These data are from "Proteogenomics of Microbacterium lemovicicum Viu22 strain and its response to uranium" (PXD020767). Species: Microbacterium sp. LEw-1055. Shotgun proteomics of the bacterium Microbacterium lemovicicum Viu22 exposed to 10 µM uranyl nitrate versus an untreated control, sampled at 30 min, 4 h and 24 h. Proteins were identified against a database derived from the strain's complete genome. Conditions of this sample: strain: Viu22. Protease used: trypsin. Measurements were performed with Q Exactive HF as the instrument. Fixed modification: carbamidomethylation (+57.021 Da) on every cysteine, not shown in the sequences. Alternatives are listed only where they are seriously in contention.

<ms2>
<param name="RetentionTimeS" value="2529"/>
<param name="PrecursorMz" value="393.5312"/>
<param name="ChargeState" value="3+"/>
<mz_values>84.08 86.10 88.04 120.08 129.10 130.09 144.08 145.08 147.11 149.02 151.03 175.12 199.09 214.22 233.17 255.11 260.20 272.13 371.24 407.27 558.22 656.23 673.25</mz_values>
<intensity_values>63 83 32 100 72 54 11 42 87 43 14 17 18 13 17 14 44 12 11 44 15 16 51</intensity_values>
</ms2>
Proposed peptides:
1. DRDGNDVFLK (99%)
Monoisotopic mass: 1177.5728 Da
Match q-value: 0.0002
Residues whose order the peaks leave open: D1-R2, D3-N5
Explained peaks:
- 84.08: imm(K-NH3)
- 86.10: imm(L/I)
- 88.04: a(1)
- 120.08: imm(F)
- 129.10: y(1)-H2O
- 130.09: y(1)-NH3
- 147.11: y(1)
- 255.11: b(2)-NH3
- 260.20: y(2)
- 272.13: b(2)
- 407.27: y(3)
- 558.22: b(5)
- 656.23: b(6)-NH3
- 673.25: b(6)